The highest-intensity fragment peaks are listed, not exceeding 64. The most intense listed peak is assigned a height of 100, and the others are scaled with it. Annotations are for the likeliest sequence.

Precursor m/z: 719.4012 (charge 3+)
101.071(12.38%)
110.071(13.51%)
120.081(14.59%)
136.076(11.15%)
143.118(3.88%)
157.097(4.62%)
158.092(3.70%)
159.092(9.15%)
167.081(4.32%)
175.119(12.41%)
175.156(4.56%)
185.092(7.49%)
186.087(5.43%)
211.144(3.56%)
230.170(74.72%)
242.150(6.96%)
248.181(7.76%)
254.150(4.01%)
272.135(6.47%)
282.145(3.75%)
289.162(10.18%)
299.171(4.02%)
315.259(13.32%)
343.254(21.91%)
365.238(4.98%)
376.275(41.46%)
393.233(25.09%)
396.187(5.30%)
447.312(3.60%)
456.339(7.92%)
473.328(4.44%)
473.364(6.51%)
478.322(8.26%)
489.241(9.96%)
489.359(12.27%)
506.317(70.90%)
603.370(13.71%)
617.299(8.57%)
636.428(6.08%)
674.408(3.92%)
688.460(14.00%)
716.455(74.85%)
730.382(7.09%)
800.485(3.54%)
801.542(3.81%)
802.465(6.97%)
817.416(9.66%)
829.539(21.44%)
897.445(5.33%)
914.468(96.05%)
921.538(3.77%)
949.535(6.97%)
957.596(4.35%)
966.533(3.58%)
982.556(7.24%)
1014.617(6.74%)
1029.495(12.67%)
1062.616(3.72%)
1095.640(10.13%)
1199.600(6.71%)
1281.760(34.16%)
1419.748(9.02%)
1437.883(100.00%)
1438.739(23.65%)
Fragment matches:
175.119  y1
289.162  y2
489.241  y4
617.299  y5
730.382  y6
817.416  y7
914.468  y8
1029.495  y9
1199.600  y11
393.233  b1
506.317  b2
603.370  b3
716.455  b4
829.539  b5
957.596  b6
1014.617  b7
158.092  y1-NH3
272.135  y2-NH3
897.445  y8-NH3
365.238  a1
478.322  a2
688.460  a4
801.542  a5
157.097  internal PS-CO
167.081  internal PS-H2O
185.092  internal PS
186.087  internal QG
211.144  internal IP
242.150  internal IQ
299.171  internal IQG
101.071  immonium Q
136.076  immonium Y
230.170  intact tag
Assignment: [TMT6plex]-YIPLIQGIDPSLQAENR
Estimated confidence: 99%
Alternatives: nothing close
Modifications: a TMT 6/10/11-plex tag on the N-terminus | Formula: C94[13C]4H159N24[15N]O29 | Mass error: -1.0 ppm | Intensity explained: 59% | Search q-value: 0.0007 | Protein match: Disco-interacting protein 2 homolog A (DIP2A, Q14689) | Protein positions: 49-65 | Protein's organism: Homo sapiens | Order not shown by the fragments: A14-E15

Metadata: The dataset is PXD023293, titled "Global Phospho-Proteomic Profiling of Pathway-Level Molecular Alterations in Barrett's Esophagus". The specimen is from Homo sapiens. Experimental condition: material: esophageal biopsy; multiplexed: Barrett's esophagus, paired adjacent normal and non-Barrett's control biopsies. Digestion of the proteins employed trypsin. Which instrument? Q Exactive HF-X. These are deconvoluted peaks, so an ion of higher charge, the precursor included, can appear at its 1+ m/z.